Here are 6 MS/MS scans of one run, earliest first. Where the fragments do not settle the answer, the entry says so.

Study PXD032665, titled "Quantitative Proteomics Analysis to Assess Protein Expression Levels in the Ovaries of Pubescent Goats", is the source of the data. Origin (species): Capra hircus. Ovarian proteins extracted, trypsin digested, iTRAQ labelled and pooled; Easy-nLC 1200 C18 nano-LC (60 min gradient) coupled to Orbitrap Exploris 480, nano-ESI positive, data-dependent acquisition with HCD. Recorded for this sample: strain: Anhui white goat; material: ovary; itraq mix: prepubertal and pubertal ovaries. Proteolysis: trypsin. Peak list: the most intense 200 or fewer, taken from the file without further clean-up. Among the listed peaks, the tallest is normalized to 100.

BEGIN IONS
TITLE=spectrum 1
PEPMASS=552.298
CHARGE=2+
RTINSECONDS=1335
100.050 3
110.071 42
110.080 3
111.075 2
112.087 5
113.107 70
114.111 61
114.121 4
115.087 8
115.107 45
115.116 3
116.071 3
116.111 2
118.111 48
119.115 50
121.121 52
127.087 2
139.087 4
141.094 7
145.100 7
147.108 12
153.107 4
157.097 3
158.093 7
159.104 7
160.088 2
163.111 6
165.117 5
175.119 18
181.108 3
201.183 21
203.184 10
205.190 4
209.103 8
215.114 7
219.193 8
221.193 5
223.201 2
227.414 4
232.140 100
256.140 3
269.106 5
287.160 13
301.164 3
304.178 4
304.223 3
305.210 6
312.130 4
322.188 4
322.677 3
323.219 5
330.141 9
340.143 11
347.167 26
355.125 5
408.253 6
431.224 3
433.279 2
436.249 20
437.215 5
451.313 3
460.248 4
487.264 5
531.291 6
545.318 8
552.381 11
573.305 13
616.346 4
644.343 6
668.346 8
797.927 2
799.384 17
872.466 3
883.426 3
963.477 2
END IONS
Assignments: 175.119 (y1); 232.140 (y2); 347.167 (y3); 460.248 (y4); 531.291 (y5); 668.346 (y6); 436.249 (b1); 573.305 (b2); 644.343 (b3); 872.466 (b5); 158.093 (y1-NH3); 215.114 (y2-NH3); 330.141 (y3-NH3); 408.253 (a1); 545.318 (a2); 616.346 (a3); 181.108 (int. HA-CO); 209.103 (int. HA); 322.188 (int. HAI); 437.215 (int. HAIN(deam)); 110.071 (H immonium); 112.087 (R-NH3 immonium); 305.210 (tag ion); 113.107 (reporter); 114.111 (reporter); 114.121 (reporter); 115.107 (reporter); 115.116 (reporter); 116.111 (reporter); 118.111 (reporter); 119.115 (reporter); 121.121 (reporter); 111.075 (H immonium iso1)
Likeliest peptide: (itraq8)-MHAIN(deam)GR
Probability: 0.99
Calculated monoisotopic mass: 1102.5860 Da
Intensity explained: 74%
Cleavages seen: 6 of 6
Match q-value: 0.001
Neutral mass: 1102.581 Da

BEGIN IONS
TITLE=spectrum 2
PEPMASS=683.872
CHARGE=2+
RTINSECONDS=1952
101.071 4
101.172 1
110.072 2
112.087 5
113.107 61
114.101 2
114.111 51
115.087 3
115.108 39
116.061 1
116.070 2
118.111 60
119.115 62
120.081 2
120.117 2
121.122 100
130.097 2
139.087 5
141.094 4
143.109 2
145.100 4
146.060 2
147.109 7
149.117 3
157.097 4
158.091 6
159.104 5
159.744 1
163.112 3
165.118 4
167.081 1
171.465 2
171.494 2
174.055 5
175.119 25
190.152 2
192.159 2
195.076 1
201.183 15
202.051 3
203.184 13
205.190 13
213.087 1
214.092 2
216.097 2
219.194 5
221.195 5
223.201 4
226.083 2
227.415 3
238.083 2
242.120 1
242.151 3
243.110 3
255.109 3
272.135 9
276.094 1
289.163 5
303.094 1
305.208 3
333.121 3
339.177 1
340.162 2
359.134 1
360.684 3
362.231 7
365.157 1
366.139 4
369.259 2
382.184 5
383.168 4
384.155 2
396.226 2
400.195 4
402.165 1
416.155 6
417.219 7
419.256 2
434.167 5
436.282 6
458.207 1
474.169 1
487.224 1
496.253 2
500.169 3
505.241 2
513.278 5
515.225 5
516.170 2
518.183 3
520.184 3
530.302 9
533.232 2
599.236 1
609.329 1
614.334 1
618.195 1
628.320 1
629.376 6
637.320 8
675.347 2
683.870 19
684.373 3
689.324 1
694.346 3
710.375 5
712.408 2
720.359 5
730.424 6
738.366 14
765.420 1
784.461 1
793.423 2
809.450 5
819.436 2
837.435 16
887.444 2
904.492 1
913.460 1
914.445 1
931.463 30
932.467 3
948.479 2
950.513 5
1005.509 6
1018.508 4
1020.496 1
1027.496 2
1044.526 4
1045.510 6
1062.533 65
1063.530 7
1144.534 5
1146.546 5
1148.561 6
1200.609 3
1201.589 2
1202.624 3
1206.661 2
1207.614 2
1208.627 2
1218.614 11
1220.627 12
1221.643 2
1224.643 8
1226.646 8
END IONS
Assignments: 175.119 (y1); 289.163 (y2); 417.219 (y3); 530.302 (y4); 629.376 (y5); 730.424 (y6); 948.479 (y7); 1005.509 (y8); 362.231 (b1); 419.256 (b2); 637.320 (b3); 738.366 (b4); 837.435 (b5); 950.513 (b6); 158.091 (y1-NH3); 272.135 (y2-NH3); 400.195 (y3-NH3); 513.278 (y4-NH3); 712.408 (y6-H2O); 931.463 (y7-NH3); 720.359 (b4-H2O); 819.436 (b5-H2O); 609.329 (a3); 710.375 (a4); 675.347 (precursor-NH3²⁺); 683.870 (precursor²⁺); 101.071 (Q immonium); 112.087 (R-NH3 immonium); 113.107 (reporter); 114.111 (reporter); 115.108 (reporter); 118.111 (reporter); 119.115 (reporter); 120.117 (reporter); 121.122 (reporter); 684.373 (precursor²⁺ iso1); 932.467 (y7-NH3 iso1)
Likeliest peptide: (itraq8)-GGW(diox)TVIQNR
Probability: 0.90
Calculated monoisotopic mass: 1365.7308 Da
Intensity explained: 59%
Cleavages seen: 8 of 8
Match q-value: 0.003
Neutral mass: 1365.729 Da

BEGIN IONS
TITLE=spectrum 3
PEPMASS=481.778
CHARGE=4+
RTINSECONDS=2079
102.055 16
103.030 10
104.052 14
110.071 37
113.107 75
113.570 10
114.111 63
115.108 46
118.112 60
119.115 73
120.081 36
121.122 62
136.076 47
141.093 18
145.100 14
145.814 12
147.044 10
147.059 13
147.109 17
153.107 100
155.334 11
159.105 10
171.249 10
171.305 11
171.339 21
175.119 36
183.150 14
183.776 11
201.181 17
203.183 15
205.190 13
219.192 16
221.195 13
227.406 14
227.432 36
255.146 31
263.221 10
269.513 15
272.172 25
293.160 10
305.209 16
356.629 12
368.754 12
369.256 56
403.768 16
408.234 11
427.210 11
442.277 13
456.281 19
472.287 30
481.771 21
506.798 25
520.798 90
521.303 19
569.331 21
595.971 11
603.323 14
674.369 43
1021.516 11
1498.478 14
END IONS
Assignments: 175.119 (y1); 272.172 (y2); 472.287 (y4); 603.323 (y5); 674.369 (y6); 369.256 (b1²⁺); 456.281 (b2²⁺); 520.798 (b3²⁺); 569.331 (b4²⁺); 255.146 (y2-NH3); 293.160 (y5-H2O²⁺); 102.055 (E immonium); 104.052 (M immonium); 305.209 (tag ion); 113.107 (reporter); 114.111 (reporter); 115.108 (reporter); 118.112 (reporter); 119.115 (reporter); 121.122 (reporter); 521.303 (b3²⁺ iso1)
Likeliest peptide: (itraq8)-K(itraq8)C(pam)EPIAMTVPR
Probability: 0.90
Calculated monoisotopic mass: 1923.0895 Da
Intensity explained: 53%
Cleavages seen: 9 of 10
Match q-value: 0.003
Neutral mass: 1923.083 Da

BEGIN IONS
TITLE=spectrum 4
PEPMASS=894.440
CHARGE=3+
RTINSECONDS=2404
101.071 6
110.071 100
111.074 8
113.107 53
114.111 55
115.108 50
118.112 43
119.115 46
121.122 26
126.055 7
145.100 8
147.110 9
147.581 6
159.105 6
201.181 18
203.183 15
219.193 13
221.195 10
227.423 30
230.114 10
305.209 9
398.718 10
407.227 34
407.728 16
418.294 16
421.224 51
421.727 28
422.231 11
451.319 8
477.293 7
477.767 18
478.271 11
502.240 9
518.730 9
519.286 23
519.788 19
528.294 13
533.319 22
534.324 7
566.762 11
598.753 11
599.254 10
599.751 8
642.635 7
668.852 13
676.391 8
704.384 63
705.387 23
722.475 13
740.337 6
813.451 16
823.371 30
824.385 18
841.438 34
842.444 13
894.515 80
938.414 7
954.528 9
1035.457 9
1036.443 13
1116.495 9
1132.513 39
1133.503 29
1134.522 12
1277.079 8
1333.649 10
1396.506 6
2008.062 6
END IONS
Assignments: 740.337 (y5); 598.753 (y9²⁺); 418.294 (b1); 533.319 (b2); 704.384 (b4); 841.438 (b5); 421.224 (b5²⁺); 954.528 (b6); 477.767 (b6²⁺); 528.294 (b7²⁺); 823.371 (y6-CH4SO); 1035.457 (y8-CH4SO); 519.286 (b7-H2O²⁺); 676.391 (a4); 813.451 (a5); 230.114 (int. TQ); 101.071 (Q immonium); 110.071 (H immonium); 305.209 (tag ion); 113.107 (reporter); 114.111 (reporter); 115.108 (reporter); 118.112 (reporter); 119.115 (reporter); 121.122 (reporter); 111.074 (H immonium iso1); 421.727 (b5²⁺ iso1); 422.231 (b5²⁺ iso2); 478.271 (b6²⁺ iso1); 519.788 (b7-H2O²⁺ iso1); 534.324 (b2 iso1); 599.254 (y9²⁺ iso1); 599.751 (y9²⁺ iso2); 705.387 (b4 iso1); 842.444 (b5 iso1)
Likeliest peptide: (itraq8)-LDGNHITQTSLPPDM(ox)YEC(cam)LR via the M+1 peak
Probability: 0.55
Lower-ranked matches: (itraq8)-LDGNHITQTSLP(ox)PDMYEC(cam)LR via the M+1 peak [0.20]; (itraq8)-LDGNHITQTSLPP(ox)DMYEC(cam)LR via the M+1 peak [0.20]
Positional isomers that this scan does not fully resolve.
Neutral mass: 2680.298 Da (M+1 peak)

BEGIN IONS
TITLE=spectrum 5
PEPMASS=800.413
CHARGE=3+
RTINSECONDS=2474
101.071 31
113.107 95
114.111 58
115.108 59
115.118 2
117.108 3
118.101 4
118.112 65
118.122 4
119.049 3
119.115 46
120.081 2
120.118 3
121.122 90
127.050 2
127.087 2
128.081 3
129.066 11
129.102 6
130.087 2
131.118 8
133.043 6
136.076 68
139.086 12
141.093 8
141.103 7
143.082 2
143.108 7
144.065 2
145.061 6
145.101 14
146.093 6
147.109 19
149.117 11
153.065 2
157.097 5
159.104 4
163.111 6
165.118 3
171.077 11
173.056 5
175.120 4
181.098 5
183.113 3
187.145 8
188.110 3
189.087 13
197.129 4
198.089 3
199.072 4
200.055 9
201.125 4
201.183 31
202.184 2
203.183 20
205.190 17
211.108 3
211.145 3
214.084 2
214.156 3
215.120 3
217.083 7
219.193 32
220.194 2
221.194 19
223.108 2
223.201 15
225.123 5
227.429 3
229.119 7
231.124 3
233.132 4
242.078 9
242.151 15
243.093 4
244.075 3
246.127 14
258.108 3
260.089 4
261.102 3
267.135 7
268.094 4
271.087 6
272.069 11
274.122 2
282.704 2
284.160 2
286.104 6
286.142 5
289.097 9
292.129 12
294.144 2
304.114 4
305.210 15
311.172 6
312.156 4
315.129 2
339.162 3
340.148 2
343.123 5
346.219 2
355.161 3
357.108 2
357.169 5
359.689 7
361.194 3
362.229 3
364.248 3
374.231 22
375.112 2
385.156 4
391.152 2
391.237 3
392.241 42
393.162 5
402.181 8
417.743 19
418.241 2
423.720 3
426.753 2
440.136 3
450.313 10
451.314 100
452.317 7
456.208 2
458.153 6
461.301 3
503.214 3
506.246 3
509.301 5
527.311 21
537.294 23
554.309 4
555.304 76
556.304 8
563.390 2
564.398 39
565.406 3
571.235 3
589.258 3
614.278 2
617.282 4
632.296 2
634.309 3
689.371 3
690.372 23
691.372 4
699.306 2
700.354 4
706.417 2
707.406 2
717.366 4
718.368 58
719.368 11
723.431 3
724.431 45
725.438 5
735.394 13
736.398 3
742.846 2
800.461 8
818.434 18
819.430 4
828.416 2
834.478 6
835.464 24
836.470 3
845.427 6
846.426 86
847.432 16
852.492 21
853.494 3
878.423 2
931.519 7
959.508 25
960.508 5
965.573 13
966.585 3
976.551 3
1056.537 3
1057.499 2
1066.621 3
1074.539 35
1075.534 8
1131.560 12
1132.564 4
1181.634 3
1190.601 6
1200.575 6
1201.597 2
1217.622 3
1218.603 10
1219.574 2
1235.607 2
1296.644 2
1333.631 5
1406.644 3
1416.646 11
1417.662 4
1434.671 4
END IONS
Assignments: 451.314 (y1); 564.398 (y2); 282.704 (y2²⁺); 724.431 (y3); 852.492 (y4); 426.753 (y4²⁺); 965.573 (y5); 1066.621 (y6); 1181.634 (y7); 392.241 (b1); 555.304 (b2); 718.368 (b3); 846.426 (b4); 959.508 (b5); 1074.539 (b6); 1131.560 (b7); 1218.603 (b8); 1333.631 (b9); 1434.671 (b10); 706.417 (y3-H2O); 707.406 (y3-NH3); 834.478 (y4-H2O); 835.464 (y4-NH3); 537.294 (b2-H2O); 700.354 (b3-H2O); 828.416 (b4-H2O); 1056.537 (b6-H2O); 1057.499 (b6-NH3); 1200.575 (b8-H2O); 1416.646 (b10-H2O); 364.248 (a1); 527.311 (a2); 690.372 (a3); 818.434 (a4); 931.519 (a5); 1190.601 (a8); 127.050 (int. GS-H2O); 145.061 (int. GS); 173.056 (int. DG); 189.087 (int. N(deam)T-CO); 199.072 (int. N(deam)T-H2O); 214.156 (int. QL-CO); 217.083 (int. N(deam)T); 229.119 (int. LD); 242.078 (int. DGS-H2O); 242.151 (int. QL); 246.127 (int. C(cam)I-CO); 260.089 (int. DGS); 261.102 (int. QC(cam)-CO); 274.122 (int. C(cam)I); 286.104 (int. SN(deam)T-H2O); 289.097 (int. QC(cam)); 292.129 (int. YQ); 304.114 (int. SN(deam)T); 375.112 (int. DGSN(deam)); 402.181 (int. IQC(cam)); 101.071 (Q immonium); 133.043 (C(cam) immonium); 136.076 (Y immonium); 305.210 (tag ion); 113.107 (reporter); 114.111 (reporter); 115.108 (reporter); 115.118 (reporter); 117.108 (reporter); 118.112 (reporter); 118.122 (reporter); 119.115 (reporter); 120.118 (reporter); 121.122 (reporter); 452.317 (y1 iso1); 556.304 (b2 iso1); 565.406 (y2 iso1); 691.372 (a3 iso1); 719.368 (b3 iso1); 725.438 (y3 iso1); 836.470 (y4-NH3 iso1); 847.432 (b4 iso1); 853.494 (y4 iso1); 960.508 (b5 iso1); 966.585 (y5 iso1); 1075.534 (b6 iso1); 1132.564 (b7 iso1)
Likeliest peptide: (itraq8)-SYYQLDGSN(deam)TIQC(cam)IK(itraq8)
Probability: 0.98
Calculated monoisotopic mass: 2398.2300 Da
Intensity explained: 70%
Cleavages seen: 14 of 14
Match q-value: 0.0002
Neutral mass: 2398.217 Da

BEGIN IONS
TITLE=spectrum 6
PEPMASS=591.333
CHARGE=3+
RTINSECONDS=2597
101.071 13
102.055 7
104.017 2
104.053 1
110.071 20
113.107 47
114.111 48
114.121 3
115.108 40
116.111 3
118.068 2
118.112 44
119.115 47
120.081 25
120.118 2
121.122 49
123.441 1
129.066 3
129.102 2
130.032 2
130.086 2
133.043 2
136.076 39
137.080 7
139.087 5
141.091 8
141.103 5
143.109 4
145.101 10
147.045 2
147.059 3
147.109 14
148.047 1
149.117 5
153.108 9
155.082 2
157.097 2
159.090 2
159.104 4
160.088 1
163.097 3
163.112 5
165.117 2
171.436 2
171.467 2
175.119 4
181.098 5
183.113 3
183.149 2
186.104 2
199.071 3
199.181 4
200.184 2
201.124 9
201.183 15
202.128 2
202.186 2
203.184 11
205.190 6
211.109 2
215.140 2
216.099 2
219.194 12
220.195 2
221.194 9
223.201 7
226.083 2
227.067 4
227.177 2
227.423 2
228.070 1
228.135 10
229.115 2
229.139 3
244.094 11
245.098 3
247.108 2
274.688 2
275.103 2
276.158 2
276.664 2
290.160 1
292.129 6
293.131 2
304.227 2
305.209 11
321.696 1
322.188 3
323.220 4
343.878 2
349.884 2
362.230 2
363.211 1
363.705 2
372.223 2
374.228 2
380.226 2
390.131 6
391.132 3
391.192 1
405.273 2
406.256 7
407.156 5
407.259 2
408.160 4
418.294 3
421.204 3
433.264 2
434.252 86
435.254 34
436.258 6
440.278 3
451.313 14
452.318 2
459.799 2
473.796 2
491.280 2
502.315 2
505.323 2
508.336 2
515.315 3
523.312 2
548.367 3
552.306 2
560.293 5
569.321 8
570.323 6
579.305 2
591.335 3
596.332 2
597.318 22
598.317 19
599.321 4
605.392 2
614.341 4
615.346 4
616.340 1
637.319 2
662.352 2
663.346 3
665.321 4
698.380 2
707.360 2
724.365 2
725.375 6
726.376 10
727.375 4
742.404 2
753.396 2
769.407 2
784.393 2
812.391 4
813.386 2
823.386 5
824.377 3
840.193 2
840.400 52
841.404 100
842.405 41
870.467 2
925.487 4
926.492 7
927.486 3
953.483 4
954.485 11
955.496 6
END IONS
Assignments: 451.313 (y1); 548.367 (y2); 274.688 (y2²⁺); 605.392 (y3); 434.252 (b1); 491.280 (b2); 665.321 (b3); 812.391 (b4); 925.487 (b5); 406.256 (a1); 637.319 (a3); 784.393 (a4); 591.335 (precursor³⁺); 102.055 (E immonium); 305.209 (tag ion); 113.107 (reporter); 114.111 (reporter); 114.121 (reporter); 115.108 (reporter); 116.111 (reporter); 118.112 (reporter); 119.115 (reporter); 120.118 (reporter); 121.122 (reporter); 407.259 (a1 iso1); 435.254 (b1 iso1); 436.258 (b1 iso2); 452.318 (y1 iso1)
Likeliest peptide: (itraq8)-EGC(pam)FLLEGPK(itraq8)
Probability: 0.40
Neutral mass: 1770.977 Da